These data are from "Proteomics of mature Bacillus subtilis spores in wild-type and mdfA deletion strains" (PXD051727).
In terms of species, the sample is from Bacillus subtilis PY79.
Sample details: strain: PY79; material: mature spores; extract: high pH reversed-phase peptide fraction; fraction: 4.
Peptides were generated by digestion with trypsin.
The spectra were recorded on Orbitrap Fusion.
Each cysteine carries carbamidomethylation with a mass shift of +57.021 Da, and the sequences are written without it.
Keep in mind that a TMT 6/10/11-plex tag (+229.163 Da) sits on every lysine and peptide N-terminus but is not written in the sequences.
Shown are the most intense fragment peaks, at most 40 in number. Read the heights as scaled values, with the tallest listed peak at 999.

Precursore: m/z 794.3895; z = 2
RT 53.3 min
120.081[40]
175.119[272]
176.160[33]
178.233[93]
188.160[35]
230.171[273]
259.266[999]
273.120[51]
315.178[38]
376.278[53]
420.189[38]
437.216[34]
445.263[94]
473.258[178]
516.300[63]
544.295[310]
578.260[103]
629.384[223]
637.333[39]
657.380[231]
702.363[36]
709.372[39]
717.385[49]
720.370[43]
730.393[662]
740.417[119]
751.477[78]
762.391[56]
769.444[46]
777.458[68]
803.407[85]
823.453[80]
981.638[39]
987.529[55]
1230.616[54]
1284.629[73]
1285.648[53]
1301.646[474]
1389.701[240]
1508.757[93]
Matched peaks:
175.12: y1
437.22: y3
637.33: y5
473.26: b3
544.30: b4
657.38: b5
273.12: y2-NH3
420.19: y3-NH3
720.37: y6-CH4SO
740.42: b6-CH4SO
445.26: a3
516.30: a4
629.38: a5
762.39: precursor-CH4SO²⁺
120.08: immonium F
230.17: intact tag
Interpretation: GGEAIM[Oxidation]M[Oxidation]LSFDR
Assignment confidence: 99%
Mods: oxidation on M6 and oxidation on M7 | Formula: C64[13C]4H111N16[15N]O22S2 | Theoretical neutral mass: 1586.7636 Da | Precursor error: +0.6 ppm | Matched intensity: 37% | Neutral mass: 1586.764 Da | Order not shown by the fragments: G1-E3, L8-S9, F10-D11